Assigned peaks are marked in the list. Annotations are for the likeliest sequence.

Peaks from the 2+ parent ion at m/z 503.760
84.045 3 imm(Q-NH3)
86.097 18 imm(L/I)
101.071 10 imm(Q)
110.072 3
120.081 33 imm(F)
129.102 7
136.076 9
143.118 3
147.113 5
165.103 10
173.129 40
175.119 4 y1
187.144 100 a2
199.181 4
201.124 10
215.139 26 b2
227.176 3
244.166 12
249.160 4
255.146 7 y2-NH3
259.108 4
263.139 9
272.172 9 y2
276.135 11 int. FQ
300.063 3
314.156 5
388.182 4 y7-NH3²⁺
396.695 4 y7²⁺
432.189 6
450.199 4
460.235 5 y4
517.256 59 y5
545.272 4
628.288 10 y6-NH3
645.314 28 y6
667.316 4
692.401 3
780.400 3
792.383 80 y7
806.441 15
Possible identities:
1) TIFQGGMPR, probability 0.99
Modifications: none
Formula: C44H71N13O12S
Calculated mass: 1005.5066 Da
Intensity explained: 71%
Bond coverage: 6 of 8
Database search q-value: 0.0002
From protein: LLGL scribble cell polarity complex component 2 (LLGL2, Q6P1M3)
Species: Homo sapiens
Peptide ends: one end was not made by the enzyme
Order not fixed by the main ion series: T1-I2, G6-M7

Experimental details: The sample was taken from Homo sapiens. Recorded for this sample: material: cell lysate affinity pull-down; extract: anti-HA pull-down. Protease for the digest: trypsin. Precursors were fragmented using HCD; instrument: Orbitrap Fusion Lumos.